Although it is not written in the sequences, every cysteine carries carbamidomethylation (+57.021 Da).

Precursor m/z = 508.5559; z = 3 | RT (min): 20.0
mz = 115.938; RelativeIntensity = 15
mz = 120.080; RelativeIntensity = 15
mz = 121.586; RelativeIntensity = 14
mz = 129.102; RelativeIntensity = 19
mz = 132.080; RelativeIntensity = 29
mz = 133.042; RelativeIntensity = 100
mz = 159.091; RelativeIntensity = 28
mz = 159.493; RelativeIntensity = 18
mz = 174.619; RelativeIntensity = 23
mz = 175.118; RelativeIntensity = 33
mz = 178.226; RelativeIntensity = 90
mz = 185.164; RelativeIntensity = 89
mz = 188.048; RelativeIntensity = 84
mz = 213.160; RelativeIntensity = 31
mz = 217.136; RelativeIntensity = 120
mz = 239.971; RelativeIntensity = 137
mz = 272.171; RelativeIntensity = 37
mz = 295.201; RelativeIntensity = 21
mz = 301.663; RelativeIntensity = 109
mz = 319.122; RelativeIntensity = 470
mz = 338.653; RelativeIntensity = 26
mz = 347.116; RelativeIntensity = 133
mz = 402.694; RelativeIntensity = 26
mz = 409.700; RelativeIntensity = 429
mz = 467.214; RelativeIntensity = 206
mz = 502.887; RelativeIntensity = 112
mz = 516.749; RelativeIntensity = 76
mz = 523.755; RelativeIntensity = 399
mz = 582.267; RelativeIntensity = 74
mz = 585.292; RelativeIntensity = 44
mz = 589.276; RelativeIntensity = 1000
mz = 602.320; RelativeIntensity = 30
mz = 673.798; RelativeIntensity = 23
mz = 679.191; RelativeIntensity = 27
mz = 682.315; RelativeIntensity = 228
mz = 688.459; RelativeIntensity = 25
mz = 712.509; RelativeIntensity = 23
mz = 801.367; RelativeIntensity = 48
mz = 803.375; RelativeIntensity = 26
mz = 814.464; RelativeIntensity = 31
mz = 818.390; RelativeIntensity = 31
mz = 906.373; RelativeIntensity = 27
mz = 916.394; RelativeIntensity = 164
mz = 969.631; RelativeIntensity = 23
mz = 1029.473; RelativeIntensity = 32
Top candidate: CWMIDSECR[+14.0157]PR
Reliability: 90%
PTMs: methylation on R9; Formula: C62H98N20O19S3; Share of listed intensity explained: 75%; Cleavages seen: 8 of 10; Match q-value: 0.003; Protein: Receptor tyrosine-protein kinase erbB-2 (ERBB2, P04626); Residues: 958-968; Protein's organism: Homo sapiens; Order not fixed by the main ion series: S6-E7, C8-R9
Ion assignments: 175.118 y1+ +R, 272.171 y2+ +P, 602.320 y4+ +CR[+14.0157], 301.663 y4++, 818.390 y6+ +SE, 409.700 y6++, 467.214 y7++ +D, 523.755 y8++ +I, 589.276 y9++ +M, 682.315 y10++ +W, 347.116 b2+ +CW, 585.292 y4-NH3+, 801.367 y6-NH3+, 916.394 y7-NH3+, 1029.473 y8-NH3+, 673.798 y10-NH3++, 133.042 a1+, 319.122 a2+, 159.091 Imm-W

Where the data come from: Species sampled: Homo sapiens. The sample: material: ErbB2 immunoprecipitate, gel band. The protein sample was treated with trypsin for digestion. Setup: Orbitrap Fusion, HCD.